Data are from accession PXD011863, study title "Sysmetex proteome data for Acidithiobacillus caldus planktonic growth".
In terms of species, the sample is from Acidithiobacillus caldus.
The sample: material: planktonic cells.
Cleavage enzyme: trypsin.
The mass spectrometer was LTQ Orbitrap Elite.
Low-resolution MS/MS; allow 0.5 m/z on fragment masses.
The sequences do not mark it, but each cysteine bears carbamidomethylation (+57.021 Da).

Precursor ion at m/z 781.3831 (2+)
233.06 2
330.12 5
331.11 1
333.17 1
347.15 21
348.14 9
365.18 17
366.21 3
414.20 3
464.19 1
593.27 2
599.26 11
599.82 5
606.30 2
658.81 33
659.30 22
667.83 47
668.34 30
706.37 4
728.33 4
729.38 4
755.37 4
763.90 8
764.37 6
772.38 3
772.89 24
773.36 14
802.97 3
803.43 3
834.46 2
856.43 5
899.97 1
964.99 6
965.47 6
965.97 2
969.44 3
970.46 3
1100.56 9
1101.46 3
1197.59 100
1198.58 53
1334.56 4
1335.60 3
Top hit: NIHPMLQTYMSAR, probability 0.99
Precursor mass error: -1.6 ppm
Bond coverage: 8 of 12
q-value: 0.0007
Order not shown by the fragments: N1-I2, T8-Y9, S11-R13
Matched peaks: {"y3": 333.17, "b3-H2O": 347.15, "b3": 365.18, "b3 isotope": 366.21, "y4": 464.19, "b5": 593.27, "y10 2+": 599.26, "b11 2+ or y11-H2O 2+": 658.81, "y11 2+": 667.83, "b6": 706.37, "y6": 728.33, "prec-H2O 2+": 772.38, "prec-NH3 2+": 773.36, "b7": 834.46, "y7": 856.43, "y8": 969.44, "y9": 1100.56, "y9 isotope": 1101.46, "y10": 1197.59, "y10 isotope": 1198.58, "y11": 1334.56, "y11 isotope": 1335.60}